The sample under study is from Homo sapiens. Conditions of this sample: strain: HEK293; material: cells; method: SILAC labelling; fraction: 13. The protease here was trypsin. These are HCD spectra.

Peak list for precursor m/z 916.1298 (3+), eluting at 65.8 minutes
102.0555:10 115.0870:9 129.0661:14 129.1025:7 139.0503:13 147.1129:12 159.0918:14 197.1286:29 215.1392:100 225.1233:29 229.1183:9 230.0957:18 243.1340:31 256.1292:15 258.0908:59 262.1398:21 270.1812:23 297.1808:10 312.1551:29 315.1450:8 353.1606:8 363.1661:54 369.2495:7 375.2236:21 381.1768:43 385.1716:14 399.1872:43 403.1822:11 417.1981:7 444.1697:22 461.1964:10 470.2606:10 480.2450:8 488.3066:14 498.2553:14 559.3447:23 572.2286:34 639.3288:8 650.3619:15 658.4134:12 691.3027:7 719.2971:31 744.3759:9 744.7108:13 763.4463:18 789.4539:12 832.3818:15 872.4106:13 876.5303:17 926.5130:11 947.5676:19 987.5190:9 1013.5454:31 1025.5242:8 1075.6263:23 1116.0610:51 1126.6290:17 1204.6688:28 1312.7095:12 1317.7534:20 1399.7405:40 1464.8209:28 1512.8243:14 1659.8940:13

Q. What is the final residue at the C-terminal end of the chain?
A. K = lysine.

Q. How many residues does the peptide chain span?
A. 23 residues.

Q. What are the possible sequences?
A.
  EISSVPC(+57.02)WQFISWISHMVALLDK: confident, 99%

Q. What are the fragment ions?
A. a1 at 102.0555 | y1-H2O at 129.1025 | y1 at 147.1129 | immonium W at 159.0918 | internal VP at 197.1286 | a2 at 215.1392 | b2-H2O at 225.1233 | internal LD at 229.1183 | internal PC(+57.02)-CO at 230.0957 | b2 at 243.1340 | internal PC(+57.02) at 258.0908 | y2 at 262.1398 | b3-H2O at 312.1551 | internal WQ at 315.1450 | y3 at 375.2236 | b4-H2O at 399.1872 | b4 at 417.1981 | internal PC(+57.02)W at 444.1697 | y4 at 488.3066 | b5-H2O at 498.2553 | y5 at 559.3447 | internal PC(+57.02)WQ at 572.2286 | y6 at 658.4134 | internal PC(+57.02)WQF at 719.2971 | y7 at 789.4539 | internal PC(+57.02)WQFI at 832.3818 | y8 at 926.5130 | y16²⁺ at 987.5190 | y9 at 1013.5454 | y18²⁺ at 1116.0610 | y10 at 1126.6290 | y11 at 1312.7095 | y12 at 1399.7405 | y13 at 1512.8243 | y14 at 1659.8940
Apparently also in the isolation window: GVLVFLEQALIQYALR/2 at m/z 917.04, with b3 at 270.1812 | b4 at 369.2495 | y5 at 650.3619 | y6 at 763.4463 | y7 at 876.5303 | y8 at 947.5676 | y9 at 1075.6263 | y10 at 1204.6688 | y11 at 1317.7534 | y12 at 1464.8209